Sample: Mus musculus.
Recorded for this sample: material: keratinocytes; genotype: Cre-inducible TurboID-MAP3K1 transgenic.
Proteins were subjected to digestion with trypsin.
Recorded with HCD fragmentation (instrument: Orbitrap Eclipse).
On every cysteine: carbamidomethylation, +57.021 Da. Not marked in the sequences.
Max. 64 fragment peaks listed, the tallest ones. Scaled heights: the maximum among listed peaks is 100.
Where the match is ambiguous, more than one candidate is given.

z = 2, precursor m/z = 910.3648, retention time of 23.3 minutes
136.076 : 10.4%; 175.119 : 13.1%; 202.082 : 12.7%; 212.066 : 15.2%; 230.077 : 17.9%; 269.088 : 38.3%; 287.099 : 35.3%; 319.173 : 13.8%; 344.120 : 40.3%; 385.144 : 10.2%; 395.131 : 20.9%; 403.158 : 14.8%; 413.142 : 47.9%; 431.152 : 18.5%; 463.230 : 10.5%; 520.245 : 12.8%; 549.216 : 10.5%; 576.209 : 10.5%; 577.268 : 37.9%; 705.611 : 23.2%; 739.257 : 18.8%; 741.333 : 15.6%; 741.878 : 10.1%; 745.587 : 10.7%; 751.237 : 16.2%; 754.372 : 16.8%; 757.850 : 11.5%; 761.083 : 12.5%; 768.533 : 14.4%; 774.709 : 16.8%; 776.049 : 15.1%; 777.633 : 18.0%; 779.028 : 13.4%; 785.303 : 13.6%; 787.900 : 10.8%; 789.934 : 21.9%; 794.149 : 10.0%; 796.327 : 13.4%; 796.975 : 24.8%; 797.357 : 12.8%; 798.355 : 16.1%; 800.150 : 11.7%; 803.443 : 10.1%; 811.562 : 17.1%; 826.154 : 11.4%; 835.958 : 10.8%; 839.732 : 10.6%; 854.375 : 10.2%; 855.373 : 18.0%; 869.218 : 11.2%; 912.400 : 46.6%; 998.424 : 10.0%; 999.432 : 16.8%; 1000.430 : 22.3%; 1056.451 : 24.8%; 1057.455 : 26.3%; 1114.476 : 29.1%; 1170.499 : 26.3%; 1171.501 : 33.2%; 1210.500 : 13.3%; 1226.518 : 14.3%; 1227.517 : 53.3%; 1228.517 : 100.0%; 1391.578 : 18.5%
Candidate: (+27.99)-GGSGGSYGGGGSGGGYGGGSGSR
Estimated probability: 90%
Modified residues: formylation on the N-terminus | Precursor mass error: -0.2 ppm | Taxon: Homo sapiens | Neutral mass: 1818.715 Da | Order not fixed by the main ion series: G1-S3, S12-G13, G15-Y16, G19-S20, G21-S22
Explained peaks:
* 136.08 = immonium Y
* 175.12 = y1
* 202.08 = a3
* 212.07 = b3-H2O
* 230.08 = b3
* 269.09 = b4-H2O
* 287.10 = b4
* 319.17 = y3
* 344.12 = b5
* 403.16 = a6
* 413.14 = b6-H2O
* 431.15 = b6
* 463.23 = y5
* 520.25 = y6
* 576.21 = b7-H2O
* 577.27 = y7
* 797.36 = y9
* 854.38 = y10
* 998.42 = y12
* 1226.52 = y16